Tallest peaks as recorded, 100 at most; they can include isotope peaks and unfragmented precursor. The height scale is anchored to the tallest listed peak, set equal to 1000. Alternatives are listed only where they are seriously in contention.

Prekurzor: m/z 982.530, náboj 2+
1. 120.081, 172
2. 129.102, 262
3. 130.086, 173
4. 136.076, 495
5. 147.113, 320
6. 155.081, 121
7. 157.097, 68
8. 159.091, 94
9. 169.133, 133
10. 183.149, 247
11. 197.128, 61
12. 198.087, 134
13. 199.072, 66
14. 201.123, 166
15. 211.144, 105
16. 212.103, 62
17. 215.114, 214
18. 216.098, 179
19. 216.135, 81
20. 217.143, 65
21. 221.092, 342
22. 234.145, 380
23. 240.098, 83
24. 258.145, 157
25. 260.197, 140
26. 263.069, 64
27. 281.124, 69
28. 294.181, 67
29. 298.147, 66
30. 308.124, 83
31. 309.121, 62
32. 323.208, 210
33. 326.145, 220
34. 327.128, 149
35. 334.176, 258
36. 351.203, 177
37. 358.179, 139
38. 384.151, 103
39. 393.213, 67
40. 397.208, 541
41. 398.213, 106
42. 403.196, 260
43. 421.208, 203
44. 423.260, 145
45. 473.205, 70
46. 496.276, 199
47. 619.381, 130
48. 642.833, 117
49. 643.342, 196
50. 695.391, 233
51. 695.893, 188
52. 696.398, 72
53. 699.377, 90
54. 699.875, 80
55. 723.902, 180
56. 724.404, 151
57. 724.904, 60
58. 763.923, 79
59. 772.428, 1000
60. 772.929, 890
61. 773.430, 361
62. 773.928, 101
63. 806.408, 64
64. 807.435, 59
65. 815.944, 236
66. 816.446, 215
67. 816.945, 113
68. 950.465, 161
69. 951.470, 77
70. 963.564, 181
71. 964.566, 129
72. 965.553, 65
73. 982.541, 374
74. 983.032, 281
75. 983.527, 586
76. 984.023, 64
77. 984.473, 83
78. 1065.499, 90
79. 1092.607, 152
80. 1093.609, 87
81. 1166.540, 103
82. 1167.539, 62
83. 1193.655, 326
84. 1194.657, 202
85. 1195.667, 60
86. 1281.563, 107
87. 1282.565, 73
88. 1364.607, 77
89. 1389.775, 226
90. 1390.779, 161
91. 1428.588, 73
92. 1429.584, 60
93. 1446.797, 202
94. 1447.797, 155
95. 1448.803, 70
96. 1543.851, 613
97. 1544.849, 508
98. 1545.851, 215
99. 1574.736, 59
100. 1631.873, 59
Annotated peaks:
- 147.113: y1+
- 260.197: y2+
- 423.260: y3+
- 619.381: y5+
- 963.564: y8+
- 1092.607: y9+
- 1193.655: y10+
- 1389.775: y12+
- 695.391: y12++
- 1446.797: y13+
- 723.902: y13++
- 1543.851: y14+
- 772.428: y14++
- 815.944: y15++
- 221.092: b2+
- 334.176: b3+
- 421.208: b4+
- 129.102: y1-H2O+
- 130.086: y1-NH3+
- 807.435: y15-NH3++
- 403.196: b4-H2O+
- 393.213: a4+
- 155.081: PG internal
- 169.133: PV-CO internal
- 197.128: PV internal
- 201.123: LS internal
- 258.145: GLS internal
- 351.203: PGPV internal
- 136.076: imm(Y)
- 695.893: y12++ isotope
- 696.398: y12++ 2nd isotope
- 724.404: y13++ isotope
- 724.904: y13++ 2nd isotope
- 772.929: y14++ isotope
- 773.430: y14++ 2nd isotope
- 773.928: y14++ 3rd isotope
- 816.446: y15++ isotope
- 816.945: y15++ 2nd isotope
- 964.566: y8+ isotope
- 1093.609: y9+ isotope
- 1194.657: y10+ isotope
- 1195.667: y10+ 2nd isotope
- 1390.779: y12+ isotope
- 1447.797: y13+ isotope
- 1448.803: y13+ 2nd isotope
- 1544.849: y14+ isotope
- 1545.851: y14+ 2nd isotope
Potential peptides:
1) YGLSPGPVTESTRPVYLK, probability 99%
Mods: none
Bonds covered: 12 of 17
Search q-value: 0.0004
Taxon: Mus musculus
Order taken from the database: Y1-G2, P7-V8, S11-R13, P14-V15

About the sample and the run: Taxonomy: Mus musculus. Recorded for this sample: strain: E14 embryonic stem cells; material: cells; treatment: control: 3HA tag only (empty pCAG-3HA); extract: anti-HA immunoprecipitation. Proteins were digested with trypsin. Measured on Q Exactive (HCD).